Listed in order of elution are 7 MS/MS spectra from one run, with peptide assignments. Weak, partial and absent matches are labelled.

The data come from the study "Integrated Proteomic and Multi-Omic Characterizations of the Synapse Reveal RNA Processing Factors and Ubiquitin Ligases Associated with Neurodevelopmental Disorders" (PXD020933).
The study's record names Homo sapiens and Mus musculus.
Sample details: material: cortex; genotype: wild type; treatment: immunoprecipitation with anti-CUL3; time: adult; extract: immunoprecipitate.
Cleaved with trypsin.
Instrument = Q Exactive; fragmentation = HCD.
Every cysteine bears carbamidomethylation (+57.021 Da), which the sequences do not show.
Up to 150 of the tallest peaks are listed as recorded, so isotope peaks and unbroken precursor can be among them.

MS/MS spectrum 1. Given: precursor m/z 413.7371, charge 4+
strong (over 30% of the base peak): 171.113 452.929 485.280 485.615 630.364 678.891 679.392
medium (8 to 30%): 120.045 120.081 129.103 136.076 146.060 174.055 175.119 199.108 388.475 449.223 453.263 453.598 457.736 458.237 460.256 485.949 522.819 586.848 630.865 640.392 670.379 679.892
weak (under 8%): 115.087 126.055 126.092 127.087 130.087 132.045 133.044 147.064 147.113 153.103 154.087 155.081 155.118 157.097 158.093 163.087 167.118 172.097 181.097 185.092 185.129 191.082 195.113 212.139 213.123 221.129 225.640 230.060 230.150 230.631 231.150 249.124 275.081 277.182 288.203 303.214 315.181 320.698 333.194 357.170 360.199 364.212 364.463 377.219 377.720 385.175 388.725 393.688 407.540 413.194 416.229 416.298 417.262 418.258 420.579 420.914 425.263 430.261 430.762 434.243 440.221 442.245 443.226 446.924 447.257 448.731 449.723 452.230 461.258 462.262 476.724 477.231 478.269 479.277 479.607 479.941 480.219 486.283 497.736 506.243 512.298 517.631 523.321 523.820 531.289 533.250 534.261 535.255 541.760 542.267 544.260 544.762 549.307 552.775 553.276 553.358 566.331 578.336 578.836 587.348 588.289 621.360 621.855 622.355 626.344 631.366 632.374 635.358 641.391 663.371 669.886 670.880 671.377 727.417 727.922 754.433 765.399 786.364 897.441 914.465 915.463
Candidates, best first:
  TPPPSQGKGR(+14.02)GLSLSR [likely, 80%]
Neutral mass: 1650.919 Da
Marked peaks: 157.097: PS-CO internal, 158.093: y1-NH3, 167.118: PP-CO internal, 171.113: a2, 175.119: y1, 181.097: b2-H2O, 185.092: PS internal, 195.113: PP internal, 199.108: b2, 364.212: y14++++, 364.463: y14++++ isotope, 388.475: y15++++, 388.725: y15++++ isotope, 420.579: y12+++, 420.914: y12+++ isotope, 430.261: y8++, 430.762: y8++ isotope, 452.929: y13+++, 453.263: y13+++ isotope, 453.598: y13+++ 2nd isotope, 485.280: y14+++, 485.615: y14+++ isotope, 485.949: y14+++ 2nd isotope, 486.283: y14+++ 3rd isotope, 517.631: y15+++, 522.819: y10++, 523.321: y10++ isotope, 523.820: y10++ 2nd isotope, 578.336: y11-NH3++, 578.836: y11-NH3++ isotope, 586.848: y11++, 587.348: y11++ isotope, 621.360: y12-H2O++, 621.855: y12-NH3++, 622.355: y12-NH3++ isotope, 630.364: y12++, 630.865: y12++ isotope, 631.366: y12++ 2nd isotope, 669.886: y13-H2O++, 670.379: y13-NH3++, 670.880: y13-NH3++ isotope, 671.377: y13-NH3++ 2nd isotope, 678.891: y13++, 679.392: y13++ isotope, 679.892: y13++ 2nd isotope, 727.417: y14++, 727.922: y14++ isotope

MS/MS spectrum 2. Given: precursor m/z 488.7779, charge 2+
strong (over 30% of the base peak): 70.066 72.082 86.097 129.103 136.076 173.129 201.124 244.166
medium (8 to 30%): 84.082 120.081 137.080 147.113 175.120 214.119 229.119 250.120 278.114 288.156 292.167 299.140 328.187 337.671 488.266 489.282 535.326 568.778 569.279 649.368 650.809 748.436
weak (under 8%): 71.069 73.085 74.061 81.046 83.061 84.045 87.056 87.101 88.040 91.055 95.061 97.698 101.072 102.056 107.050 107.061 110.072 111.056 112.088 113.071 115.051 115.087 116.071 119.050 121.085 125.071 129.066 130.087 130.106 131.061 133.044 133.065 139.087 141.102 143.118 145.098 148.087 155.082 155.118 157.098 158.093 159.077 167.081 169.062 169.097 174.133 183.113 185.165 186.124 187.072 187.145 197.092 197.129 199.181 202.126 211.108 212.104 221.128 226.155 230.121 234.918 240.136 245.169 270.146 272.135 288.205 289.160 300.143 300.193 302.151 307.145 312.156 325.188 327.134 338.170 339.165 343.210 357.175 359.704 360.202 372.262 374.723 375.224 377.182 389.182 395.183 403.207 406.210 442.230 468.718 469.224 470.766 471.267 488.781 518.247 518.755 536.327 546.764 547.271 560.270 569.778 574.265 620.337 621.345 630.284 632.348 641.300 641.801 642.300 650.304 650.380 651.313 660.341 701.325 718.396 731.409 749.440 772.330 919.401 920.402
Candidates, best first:
  (+27.99)-SIVNYKPK [likely, 65%]
  S(+27.99)IVNYKPK [long shot, 20%]
Neutral mass: 975.541 Da
Marked peaks for the first candidate: 70.066: imm P, 71.069: imm P isotope, 72.082: imm V, 73.085: imm V isotope, 84.082: imm K-NH3, 86.097: imm L/I, 87.056: imm N, 87.101: imm L/I isotope, 88.040: a1, 129.103: y1-H2O, 130.087: y1-NH3, 130.106: y1-H2O isotope, 136.076: imm Y, 137.080: imm Y isotope, 147.113: y1, 186.124: VN-CO internal, 201.124: a2, 202.126: a2 isotope, 211.108: b2-H2O, 214.119: VN internal, 226.155: y2-H2O, 229.119: b2, 230.121: b2 isotope, 244.166: y2, 245.169: y2 isotope, 250.120: NY-CO internal, 278.114: NY internal, 292.167: YK internal, 300.193: a3, 325.188: y5++, 328.187: b3, 372.262: y3, 374.723: y6++, 375.224: y6++ isotope, 377.182: VNY internal, 406.210: NYK internal, 442.230: b4, 488.781: parent++, 535.326: y4, 536.327: y4 isotope, 632.348: y5-NH3, 649.368: y5, 731.409: y6-NH3, 748.436: y6, 749.440: y6 isotope

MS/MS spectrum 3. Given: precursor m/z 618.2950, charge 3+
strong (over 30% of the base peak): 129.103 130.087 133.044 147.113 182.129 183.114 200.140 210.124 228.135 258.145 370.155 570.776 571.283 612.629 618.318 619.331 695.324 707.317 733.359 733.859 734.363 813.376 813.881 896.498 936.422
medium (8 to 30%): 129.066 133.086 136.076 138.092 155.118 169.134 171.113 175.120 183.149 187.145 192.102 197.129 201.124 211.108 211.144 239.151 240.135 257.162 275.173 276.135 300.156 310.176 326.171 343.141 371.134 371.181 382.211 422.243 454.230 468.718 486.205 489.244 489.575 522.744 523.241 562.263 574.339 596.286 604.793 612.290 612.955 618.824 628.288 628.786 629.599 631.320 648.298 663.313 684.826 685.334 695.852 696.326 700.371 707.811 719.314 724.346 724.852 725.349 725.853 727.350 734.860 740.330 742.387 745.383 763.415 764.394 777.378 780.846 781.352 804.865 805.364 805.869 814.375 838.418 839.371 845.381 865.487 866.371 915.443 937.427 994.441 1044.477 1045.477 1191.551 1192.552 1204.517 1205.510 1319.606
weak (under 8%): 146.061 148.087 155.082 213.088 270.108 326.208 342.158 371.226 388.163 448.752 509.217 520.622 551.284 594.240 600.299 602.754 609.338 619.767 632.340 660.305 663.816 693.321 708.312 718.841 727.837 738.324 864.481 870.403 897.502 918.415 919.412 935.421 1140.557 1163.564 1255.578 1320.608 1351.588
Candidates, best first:
  QVCPLDNREW(+3.99)EFQK [very likely, 85%]
Bond coverage: 11 of 13; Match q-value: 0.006; Neutral mass: 1851.863 Da
Marked peaks: 129.103: y1-H2O, 130.087: y1-NH3, 133.044: imm C(cam), 138.092: y2++, 147.113: y1, 183.149: PL-CO internal, 200.140: a2, 210.124: b2-H2O, 211.108: b2-NH3, 211.144: PL internal, 228.135: b2, 257.162: y2-H2O, 258.145: y2-NH3, 275.173: y2, 276.135: FQ internal, 326.171: PLD internal, 370.155: b3-H2O, 371.134: b3-NH3, 371.181: y5++, 388.163: b3, 422.243: y3, 486.205: CPLD internal, 489.244: y11+++, 489.575: y11+++ isotope, 551.284: y4, 562.263: y8-NH3++, 570.776: y8++, 571.283: y8++ isotope, 612.290: parent-H2O+++, 612.629: parent-H2O+++ isotope, 628.288: y9++, 628.786: y9++ isotope, 684.826: y10++, 685.334: y10++ isotope, 695.324: b6-H2O, 696.326: b6-H2O isotope, 707.317: b11-H2O++, 724.346: y11-H2O++, 724.852: y11-NH3++, 725.349: y11-NH3++ isotope, 725.853: y11-NH3++ 2nd isotope, 733.359: y11++, 733.859: y11++ isotope, 734.363: y11++ 2nd isotope, 734.860: y11++ 3rd isotope, 780.846: b12-H2O++, 781.352: b12-H2O++ isotope, 804.865: y12-NH3++, 805.364: y12-NH3++ isotope, 805.869: y12-NH3++ 2nd isotope, 813.376: y12++, 813.881: y12++ isotope, 814.375: y12++ 2nd isotope, 845.381: b13-NH3++, 870.403: y6, 1140.557: y8, 1255.578: y9

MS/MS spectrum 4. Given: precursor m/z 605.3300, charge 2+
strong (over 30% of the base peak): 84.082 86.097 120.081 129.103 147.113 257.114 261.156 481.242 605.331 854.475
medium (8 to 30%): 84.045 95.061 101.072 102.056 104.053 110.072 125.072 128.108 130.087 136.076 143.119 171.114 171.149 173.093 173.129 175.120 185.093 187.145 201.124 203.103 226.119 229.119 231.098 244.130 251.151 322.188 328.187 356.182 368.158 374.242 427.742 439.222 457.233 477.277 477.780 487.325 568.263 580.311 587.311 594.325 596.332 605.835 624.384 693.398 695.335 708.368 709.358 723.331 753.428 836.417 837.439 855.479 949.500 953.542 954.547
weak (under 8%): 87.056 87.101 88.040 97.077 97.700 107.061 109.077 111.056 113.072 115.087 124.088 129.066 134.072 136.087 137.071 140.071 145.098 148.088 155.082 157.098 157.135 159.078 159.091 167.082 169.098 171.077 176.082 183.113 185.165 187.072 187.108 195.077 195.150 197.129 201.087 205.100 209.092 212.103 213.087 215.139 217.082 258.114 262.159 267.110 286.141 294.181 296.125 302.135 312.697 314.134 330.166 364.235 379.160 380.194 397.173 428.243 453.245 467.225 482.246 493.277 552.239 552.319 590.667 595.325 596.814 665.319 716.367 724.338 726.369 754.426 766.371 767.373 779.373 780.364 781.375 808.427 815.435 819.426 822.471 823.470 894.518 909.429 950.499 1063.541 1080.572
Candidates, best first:
  (+27.99)-EVVTEHLINK [very likely, 90%]
Bond coverage: 8 of 9; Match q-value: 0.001; Neutral mass: 1208.645 Da
Marked peaks: 84.045: imm E-H2O, 84.082: imm K-NH3, 86.097: imm L/I, 87.056: imm N, 87.101: imm L/I isotope, 102.056: imm E, 110.072: imm H, 129.103: y1-H2O, 130.087: y1-NH3, 147.113: y1, 173.129: VT-CO internal, 183.113: VT-H2O internal, 201.124: VT internal, 203.103: TE-CO internal, 213.087: TE-H2O internal, 229.119: a2, 231.098: TE internal, 244.130: y2-NH3, 251.151: HL internal, 257.114: b2, 258.114: b2 isotope, 261.156: y2, 262.159: y2 isotope, 267.110: EH internal, 312.697: y5++, 328.187: a3, 330.166: VTE internal, 356.182: b3, 364.235: HLI internal, 368.158: TEH internal, 374.242: y3, 380.194: EHL internal, 427.742: y7++, 428.243: y7++ isotope, 439.222: b4-H2O, 457.233: b4, 467.225: VTEH internal, 477.277: y8++, 477.780: y8++ isotope, 481.242: TEHL internal, 482.246: TEHL internal isotope, 487.325: y4, 493.277: EHLI internal, 568.263: b5-H2O, 596.814: parent-NH3++, 605.331: parent++, 605.835: parent++ isotope, 624.384: y5, 695.335: a6, 723.331: b6, 724.338: b6 isotope, 753.428: y6, 754.426: y6 isotope, 808.427: a7, 836.417: b7, 854.475: y7, 855.479: y7 isotope, 949.500: b8, 950.499: b8 isotope, 953.542: y8, 954.547: y8 isotope, 1063.541: b9

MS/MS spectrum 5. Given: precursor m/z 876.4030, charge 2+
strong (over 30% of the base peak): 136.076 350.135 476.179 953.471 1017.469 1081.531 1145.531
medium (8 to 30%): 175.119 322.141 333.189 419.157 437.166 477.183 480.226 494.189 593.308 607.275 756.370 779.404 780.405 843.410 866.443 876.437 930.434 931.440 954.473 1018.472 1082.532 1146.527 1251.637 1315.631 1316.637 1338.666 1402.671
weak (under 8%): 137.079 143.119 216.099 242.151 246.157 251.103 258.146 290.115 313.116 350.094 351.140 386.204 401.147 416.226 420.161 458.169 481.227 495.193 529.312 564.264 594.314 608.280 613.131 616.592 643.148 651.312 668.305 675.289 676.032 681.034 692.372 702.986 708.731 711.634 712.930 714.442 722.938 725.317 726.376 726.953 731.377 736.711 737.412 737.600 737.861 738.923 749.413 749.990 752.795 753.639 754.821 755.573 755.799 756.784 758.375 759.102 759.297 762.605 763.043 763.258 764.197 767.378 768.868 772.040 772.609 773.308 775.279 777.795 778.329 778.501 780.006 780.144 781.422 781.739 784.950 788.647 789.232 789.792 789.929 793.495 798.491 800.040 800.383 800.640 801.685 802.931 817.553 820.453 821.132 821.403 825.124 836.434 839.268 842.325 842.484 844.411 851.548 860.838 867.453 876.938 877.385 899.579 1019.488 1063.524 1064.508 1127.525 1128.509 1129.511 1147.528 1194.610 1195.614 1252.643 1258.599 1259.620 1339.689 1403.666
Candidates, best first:
  (+27.99)-SAYSGLQSSSYLM(+15.99)SAR [very likely, 90%]
Bond coverage: 13 of 15; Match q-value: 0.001; Protein match: Neurofilament light polypeptide (Nefl, P08551); Neutral mass: 1750.791 Da
Marked peaks: 136.076: imm Y, 137.079: imm Y isotope, 175.119: y1, 216.099: QS internal, 242.151: LQ internal, 246.157: y2, 251.103: YS internal, 258.146: SGL internal, 322.141: a3, 333.189: y3, 350.135: b3, 351.140: b3 isotope, 386.204: SGLQ internal, 416.226: y4-CH4SO, 419.157: b4-H2O, 420.161: b4-H2O isotope, 437.166: b4, 476.179: b5-H2O, 477.183: b5-H2O isotope, 480.226: y4, 481.227: y4 isotope, 494.189: b5, 495.193: b5 isotope, 529.312: y5-CH4SO, 564.264: y10-H2O++, 593.308: y5, 594.314: y5 isotope, 607.275: b6, 608.280: b6 isotope, 692.372: y6-CH4SO, 756.370: y6, 779.404: y7-CH4SO, 780.405: y7-CH4SO isotope, 843.410: y7, 844.411: y7 isotope, 866.443: y8-CH4SO, 867.453: y8-CH4SO isotope, 930.434: y8, 931.440: y8 isotope, 953.471: y9-CH4SO, 954.473: y9-CH4SO isotope, 1017.469: y9, 1018.472: y9 isotope, 1081.531: y10-CH4SO, 1082.532: y10-CH4SO isotope, 1127.525: y10-H2O, 1128.509: y10-NH3, 1129.511: y10-NH3 isotope, 1145.531: y10, 1146.527: y10 isotope, 1147.528: y10 2nd isotope, 1194.610: y11-CH4SO, 1195.614: y11-CH4SO isotope, 1251.637: y12-CH4SO, 1252.643: y12-CH4SO isotope, 1258.599: y11, 1315.631: y12, 1316.637: y12 isotope, 1338.666: y13-CH4SO, 1402.671: y13, 1403.666: y13 isotope

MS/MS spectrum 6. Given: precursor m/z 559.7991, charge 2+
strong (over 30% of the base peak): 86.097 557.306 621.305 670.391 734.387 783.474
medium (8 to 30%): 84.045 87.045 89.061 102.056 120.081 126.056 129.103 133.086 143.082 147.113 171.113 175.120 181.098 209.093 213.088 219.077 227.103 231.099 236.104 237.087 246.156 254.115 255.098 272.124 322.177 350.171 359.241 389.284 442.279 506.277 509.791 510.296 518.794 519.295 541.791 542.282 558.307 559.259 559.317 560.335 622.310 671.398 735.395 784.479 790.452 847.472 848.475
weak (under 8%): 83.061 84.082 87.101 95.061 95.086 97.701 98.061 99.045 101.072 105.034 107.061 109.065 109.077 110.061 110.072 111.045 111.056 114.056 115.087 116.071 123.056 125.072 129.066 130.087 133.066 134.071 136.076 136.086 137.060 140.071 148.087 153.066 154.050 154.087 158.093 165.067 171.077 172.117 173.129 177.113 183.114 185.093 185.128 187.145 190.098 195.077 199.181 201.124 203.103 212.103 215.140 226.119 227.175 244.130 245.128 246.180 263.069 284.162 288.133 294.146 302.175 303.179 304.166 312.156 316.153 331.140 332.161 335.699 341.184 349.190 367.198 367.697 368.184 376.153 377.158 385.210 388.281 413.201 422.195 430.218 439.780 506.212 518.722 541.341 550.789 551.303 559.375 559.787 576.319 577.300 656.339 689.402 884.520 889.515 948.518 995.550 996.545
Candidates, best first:
  (+42.01)-QTLLDM(+15.99)IAR [very likely, 85%]
Bond coverage: 8 of 8; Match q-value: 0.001; Neutral mass: 1117.584 Da
Marked peaks: 84.045: imm Q-NH3, 86.097: imm L/I, 87.101: imm L/I isotope, 101.072: imm Q, 143.082: a1, 158.093: y1-NH3, 171.077: b1, 175.120: y1, 244.130: a2, 245.128: y4-NH3++, 246.156: y2, 254.115: b2-H2O, 255.098: b2-NH3, 272.124: b2, 359.241: y3, 367.198: b3-H2O, 368.184: b3-NH3, 376.153: LDM(+15.99) internal, 377.158: LDM(+15.99) internal isotope, 385.210: b3, 442.279: y4-CH4SO, 506.277: y4, 550.789: parent-H2O++, 557.306: y5-CH4SO, 558.307: y5-CH4SO isotope, 621.305: y5, 622.310: y5 isotope, 670.391: y6-CH4SO, 671.398: y6-CH4SO isotope, 734.387: y6, 735.395: y6 isotope, 783.474: y7-CH4SO, 784.479: y7-CH4SO isotope, 847.472: y7, 848.475: y7 isotope, 884.520: y8-CH4SO, 948.518: y8

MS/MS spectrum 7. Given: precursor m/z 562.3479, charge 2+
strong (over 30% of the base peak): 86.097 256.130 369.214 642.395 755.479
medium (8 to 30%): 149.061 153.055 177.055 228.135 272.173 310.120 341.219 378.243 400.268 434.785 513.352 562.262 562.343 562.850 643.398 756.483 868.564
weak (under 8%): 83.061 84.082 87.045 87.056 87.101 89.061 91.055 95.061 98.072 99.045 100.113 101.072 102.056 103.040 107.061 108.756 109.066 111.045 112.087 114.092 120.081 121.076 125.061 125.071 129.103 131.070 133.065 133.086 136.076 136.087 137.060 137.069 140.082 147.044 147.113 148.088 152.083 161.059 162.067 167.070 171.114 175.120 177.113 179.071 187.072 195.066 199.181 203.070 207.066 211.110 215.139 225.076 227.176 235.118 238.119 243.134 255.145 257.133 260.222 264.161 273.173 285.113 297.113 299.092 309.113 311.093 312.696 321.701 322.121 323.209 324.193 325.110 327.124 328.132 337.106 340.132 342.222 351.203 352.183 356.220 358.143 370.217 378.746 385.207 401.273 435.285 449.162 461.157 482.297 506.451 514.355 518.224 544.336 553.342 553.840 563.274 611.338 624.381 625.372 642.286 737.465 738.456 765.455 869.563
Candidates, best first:
  (+27.99)-NLILELKPR [very likely, 85%]
Bond coverage: 7 of 8; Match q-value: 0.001; Neutral mass: 1122.681 Da
Marked peaks: 84.082: imm K-NH3, 86.097: imm L/I, 87.056: imm N, 87.101: imm L/I isotope, 102.056: imm E, 112.087: imm R-NH3, 175.120: y1, 199.181: LI-CO internal, 215.139: LE-CO internal, 227.176: LI internal, 228.135: a2, 238.119: b2-H2O, 243.134: LE internal, 255.145: y2-NH3, 256.130: b2, 257.133: b2 isotope, 272.173: y2, 273.173: y2 isotope, 312.696: y5-H2O++, 321.701: y5++, 341.219: a3, 342.222: a3 isotope, 351.203: b3-H2O, 352.183: b3-NH3, 356.220: ILE internal, 369.214: b3, 370.217: b3 isotope, 378.243: y6++, 378.746: y6++ isotope, 400.268: y3, 401.273: y3 isotope, 434.785: y7++, 435.285: y7++ isotope, 482.297: b4, 513.352: y4, 514.355: y4 isotope, 553.342: parent-H2O++, 562.343: parent++, 562.850: parent++ isotope, 611.338: b5, 624.381: y5-H2O, 625.372: y5-NH3, 642.395: y5, 643.398: y5 isotope, 737.465: y6-H2O, 738.456: y6-NH3, 755.479: y6, 756.483: y6 isotope, 868.564: y7, 869.563: y7 isotope